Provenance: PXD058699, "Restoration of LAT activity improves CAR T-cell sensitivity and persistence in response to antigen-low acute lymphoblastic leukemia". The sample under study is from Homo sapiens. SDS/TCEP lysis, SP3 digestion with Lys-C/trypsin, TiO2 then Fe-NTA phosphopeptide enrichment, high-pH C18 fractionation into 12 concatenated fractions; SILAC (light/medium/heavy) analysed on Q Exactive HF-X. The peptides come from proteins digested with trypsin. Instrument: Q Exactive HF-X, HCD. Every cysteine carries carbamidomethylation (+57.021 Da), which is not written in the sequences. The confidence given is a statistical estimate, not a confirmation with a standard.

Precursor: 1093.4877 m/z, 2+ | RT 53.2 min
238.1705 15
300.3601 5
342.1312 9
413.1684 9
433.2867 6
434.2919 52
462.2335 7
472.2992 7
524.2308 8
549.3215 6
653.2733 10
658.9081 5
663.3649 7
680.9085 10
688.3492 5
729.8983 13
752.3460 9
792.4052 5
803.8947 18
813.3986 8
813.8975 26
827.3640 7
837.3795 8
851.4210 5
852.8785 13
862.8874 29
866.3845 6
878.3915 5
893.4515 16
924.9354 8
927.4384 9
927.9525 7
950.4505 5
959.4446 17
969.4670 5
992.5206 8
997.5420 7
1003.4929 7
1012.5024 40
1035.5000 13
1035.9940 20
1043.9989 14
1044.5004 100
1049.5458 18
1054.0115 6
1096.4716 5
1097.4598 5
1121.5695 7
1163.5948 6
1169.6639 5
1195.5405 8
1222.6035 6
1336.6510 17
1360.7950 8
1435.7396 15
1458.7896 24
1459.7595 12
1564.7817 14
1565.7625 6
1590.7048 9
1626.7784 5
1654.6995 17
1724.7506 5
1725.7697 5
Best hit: AVS[Phospho]M[Oxidation]HEVNTEVTENDPVSK[Label:2H(4)] [near certain, 99%]
Mods: phosphorylation on S3, oxidation on M4 and a SILAC label on K19 | Error: +2.8 ppm | Intensity explained: 45% | Bonds covered: 14 of 18 | Stretches of unproven order: A1-S3, P16-V17, S18-K19
Fragment ions:
238.1705 15 y2
300.3601 5 ?
342.1312 9 ?
413.1684 9 ?
433.2867 6 ?
434.2919 52 y4
462.2335 7 ?
472.2992 7 ?
524.2308 8 b5-98
549.3215 6 y5
653.2733 10 b6-98
658.9081 5 ?
663.3649 7 y6
680.9085 10 ?
688.3492 5 ?
729.8983 13 ?
752.3460 9 b7-98
792.4052 5 y7
803.8947 18 ?
813.3986 8 ?
813.8975 26 ?
827.3640 7 ?
837.3795 8 ?
851.4210 5 y15^2+
852.8785 13 ?
862.8874 29 ?
866.3845 6 b8-98
878.3915 5 ?
893.4515 16 y8
924.9354 8 y16^2+
927.4384 9 ?
927.9525 7 ?
950.4505 5 ?
959.4446 17 y17-98^2+
969.4670 5 ?
992.5206 8 y9
997.5420 7 ?
1003.4929 7 ?
1012.5024 40 ?
1035.5000 13 ?
1035.9940 20 ?
1043.9989 14 ?
1044.5004 100 prec-98^2+
1049.5458 18 ?
1054.0115 6 ?
1096.4716 5 b10-98
1097.4598 5 ?
1121.5695 7 y10
1163.5948 6 ?
1169.6639 5 ?
1195.5405 8 b11-98
1222.6035 6 y11
1336.6510 17 y12
1360.7950 8 ?
1435.7396 15 y13
1458.7896 24 ?
1459.7595 12 ?
1564.7817 14 y14
1565.7625 6 ?
1590.7048 9 ?
1626.7784 5 ?
1654.6995 17 b15-98
1724.7506 5 ?
1725.7697 5 ?